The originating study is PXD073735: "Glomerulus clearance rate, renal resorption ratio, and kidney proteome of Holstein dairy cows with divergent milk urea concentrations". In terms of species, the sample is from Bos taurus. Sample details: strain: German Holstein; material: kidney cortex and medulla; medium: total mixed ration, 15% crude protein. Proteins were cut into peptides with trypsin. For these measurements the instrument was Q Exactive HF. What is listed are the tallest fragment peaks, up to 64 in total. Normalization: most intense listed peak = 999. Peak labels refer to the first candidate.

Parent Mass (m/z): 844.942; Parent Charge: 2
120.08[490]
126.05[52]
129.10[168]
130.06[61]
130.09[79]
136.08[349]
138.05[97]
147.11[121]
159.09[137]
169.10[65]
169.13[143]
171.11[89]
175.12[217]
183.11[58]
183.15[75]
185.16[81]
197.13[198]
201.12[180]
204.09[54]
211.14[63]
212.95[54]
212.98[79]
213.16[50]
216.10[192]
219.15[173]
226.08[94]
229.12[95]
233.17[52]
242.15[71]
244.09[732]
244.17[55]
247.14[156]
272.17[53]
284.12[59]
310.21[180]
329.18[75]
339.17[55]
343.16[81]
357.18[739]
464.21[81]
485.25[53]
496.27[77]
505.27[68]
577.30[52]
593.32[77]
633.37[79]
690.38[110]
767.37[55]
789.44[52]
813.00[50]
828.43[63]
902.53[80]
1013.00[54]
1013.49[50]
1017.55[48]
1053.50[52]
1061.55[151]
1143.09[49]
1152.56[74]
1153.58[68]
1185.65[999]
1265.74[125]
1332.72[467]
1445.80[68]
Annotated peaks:
- 175.12: y1
- 464.21: y4
- 577.30: y5
- 690.38: y6
- 789.44: y7
- 902.53: y8
- 1017.55: y9
- 1185.65: y11
- 593.32: y11++
- 1332.72: y12
- 1445.80: y13
- 244.09: b2
- 357.18: b3
- 226.08: b2-H2O
- 339.17: b3-H2O
- 216.10: a2
- 329.18: a3
- 169.10: int PA
- 183.11: int LS-H2O
- 185.16: int LV-CO
- 201.12: int LS
- 213.16: int LV
- 229.12: int DL
- 284.12: int PAD
- 120.08: immonium F
Peptide call: NEIFPADLVLLSSDR (confidence 90%)
PTMs: none
Formula: C75H121N19O25
Cleavages seen: 10 of 14
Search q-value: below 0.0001
Protein's organism: Bos taurus
Measured neutral mass: 1687.869 Da